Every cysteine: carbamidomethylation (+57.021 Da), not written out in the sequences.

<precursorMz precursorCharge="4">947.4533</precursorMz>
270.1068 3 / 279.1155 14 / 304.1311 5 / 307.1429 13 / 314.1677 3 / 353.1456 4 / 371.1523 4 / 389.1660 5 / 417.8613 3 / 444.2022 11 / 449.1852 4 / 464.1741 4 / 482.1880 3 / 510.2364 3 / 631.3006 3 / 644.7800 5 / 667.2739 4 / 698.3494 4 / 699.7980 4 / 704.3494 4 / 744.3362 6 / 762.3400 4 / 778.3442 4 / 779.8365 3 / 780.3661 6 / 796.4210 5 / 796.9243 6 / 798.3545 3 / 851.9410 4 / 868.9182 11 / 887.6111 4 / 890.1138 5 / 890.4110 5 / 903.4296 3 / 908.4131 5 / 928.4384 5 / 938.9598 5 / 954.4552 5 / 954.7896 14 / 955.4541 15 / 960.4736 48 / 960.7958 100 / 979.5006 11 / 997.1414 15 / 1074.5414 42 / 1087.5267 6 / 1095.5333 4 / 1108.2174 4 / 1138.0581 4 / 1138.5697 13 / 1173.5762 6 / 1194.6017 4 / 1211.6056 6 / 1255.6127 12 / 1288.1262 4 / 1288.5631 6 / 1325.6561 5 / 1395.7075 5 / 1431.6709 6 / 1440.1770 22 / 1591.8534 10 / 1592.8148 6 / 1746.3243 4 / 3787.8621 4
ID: FMSTAELQPDGTYATTDTHQPVAIHPSSVLFHCK
ID confidence: probable, 90%
Modifications: only the fixed ones | Formula: C167H252N44O53S2 | Monoisotopic mass: 3785.7818 Da | Bond coverage: 15 of 33 | Protein: ATP-dependent RNA helicase DHX33 (DHX33, Q9H6R0) | Species: Homo sapiens | Order not shown by the fragments: F1-M2, S3-E6, P9-Y13, T16-D17, T18-Q20, P21-V22, A23-I24, P26-V29, L30-F31, C33-K34
Ion assignments: 270.1068 int. PDG, 279.1155 b2, 307.1429 y2, 314.1677 int. AEL, 371.1523 int. PDGT, 389.1660 int. STAE, 444.2022 y3, 449.1852 b4-H2O, 667.2739 b6, 704.3494 y5, 762.3400 b7-H2O, 780.3661 b7, 796.4210 y14++, 796.9243 y14++ M+1, 851.9410 y15-NH3++, 890.4110 b8-H2O, 908.4131 b8, 960.4736 y26+++, 979.5006 y17++, 1074.5414 y9, 1087.5267 y19++, 1138.0581 y20++, 1173.5762 y21++, 1211.6056 y10, 1325.6561 y24-NH3++, 1395.7075 y12, 1431.6709 y26-NH3++, 1440.1770 y26++, 1591.8534 y14, 1746.3243 y32-NH3++

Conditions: Organism: Homo sapiens. Recorded for this sample: strain: K562; treatment: none (nuclear proteome); extract: nuclear extract, FASP digest; method: label-free, SAX fractionation; fraction: SAX pH 5. MS2 fragmentation method: HCD.